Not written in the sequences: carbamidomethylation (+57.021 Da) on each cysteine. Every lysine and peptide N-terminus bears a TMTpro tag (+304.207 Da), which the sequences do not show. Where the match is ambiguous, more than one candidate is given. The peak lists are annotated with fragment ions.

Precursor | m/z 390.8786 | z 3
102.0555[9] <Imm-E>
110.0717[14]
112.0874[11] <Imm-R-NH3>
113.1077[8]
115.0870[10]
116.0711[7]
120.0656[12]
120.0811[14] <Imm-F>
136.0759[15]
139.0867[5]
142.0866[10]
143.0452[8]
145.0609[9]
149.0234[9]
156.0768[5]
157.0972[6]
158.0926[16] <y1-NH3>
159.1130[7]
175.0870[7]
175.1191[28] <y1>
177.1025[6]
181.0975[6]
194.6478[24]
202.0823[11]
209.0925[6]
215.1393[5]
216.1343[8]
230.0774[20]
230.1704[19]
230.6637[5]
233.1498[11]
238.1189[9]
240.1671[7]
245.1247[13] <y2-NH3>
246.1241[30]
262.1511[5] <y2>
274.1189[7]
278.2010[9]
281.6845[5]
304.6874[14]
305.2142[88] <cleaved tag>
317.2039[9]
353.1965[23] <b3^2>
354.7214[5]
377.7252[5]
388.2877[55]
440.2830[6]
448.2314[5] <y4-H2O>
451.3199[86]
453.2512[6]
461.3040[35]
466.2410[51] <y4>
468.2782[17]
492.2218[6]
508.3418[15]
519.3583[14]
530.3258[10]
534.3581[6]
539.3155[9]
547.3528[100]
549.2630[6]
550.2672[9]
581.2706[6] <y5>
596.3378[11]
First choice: REDGFSR (confidence 95%)
Calculated mass: 1169.6114 Da
Cleavages seen: 4 of 6
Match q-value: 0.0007
Order taken from the database: R1-E2, G4-F5

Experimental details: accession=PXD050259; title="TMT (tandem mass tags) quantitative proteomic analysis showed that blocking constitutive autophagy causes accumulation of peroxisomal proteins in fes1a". Taxonomy: Arabidopsis thaliana. Recorded for this sample: material: seedlings; medium: MS solid medium. The peptides come from proteins digested with trypsin. Fragmentation: HCD; instrument: Q Exactive HF.